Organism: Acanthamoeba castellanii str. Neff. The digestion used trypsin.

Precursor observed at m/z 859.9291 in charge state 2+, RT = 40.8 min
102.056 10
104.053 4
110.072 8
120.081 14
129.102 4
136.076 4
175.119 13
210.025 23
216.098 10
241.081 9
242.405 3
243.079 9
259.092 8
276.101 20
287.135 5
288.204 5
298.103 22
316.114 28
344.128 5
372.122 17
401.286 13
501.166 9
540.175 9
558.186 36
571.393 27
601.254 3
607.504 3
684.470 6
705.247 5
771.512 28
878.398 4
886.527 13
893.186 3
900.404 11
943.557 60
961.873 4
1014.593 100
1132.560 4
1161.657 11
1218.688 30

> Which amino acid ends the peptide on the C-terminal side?
R, that is, arginine.

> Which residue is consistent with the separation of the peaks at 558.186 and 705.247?
For a gap of 147.061, the match is phenylalanine (F), with residue mass 147.068.

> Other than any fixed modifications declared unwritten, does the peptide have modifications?
Yes. Modification entry: cyclisation to pyroglutamate on the N-terminus.

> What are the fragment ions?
{"175.119": "y1 +R", "288.204": "y2 +L", "401.286": "y3 +L", "571.393": "y5 +GL", "684.470": "y6 +I", "771.512": "y7 +S", "886.527": "y8 +D", "943.557": "y9 +G", "1014.593": "y10 +A", "1161.657": "y11 +F", "1218.688": "y12 +G", "243.079": "b2 +(-17.03)-QM", "372.122": "b3 +E", "501.166": "b4 +E", "558.186": "b5 +G", "705.247": "b6 +F", "540.175": "b5-H2O", "344.128": "a3", "241.081": "internal EE-H2O", "259.092": "internal EE", "298.103": "internal EEG-H2O", "316.114": "internal EEG", "102.056": "Imm-E", "104.053": "Imm-M", "120.081": "Imm-F"}

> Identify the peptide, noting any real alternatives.
(-17.03)-QMEEGFAGDSIGLLLR
Est. probability: 99%

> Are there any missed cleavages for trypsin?
The peptide contains none.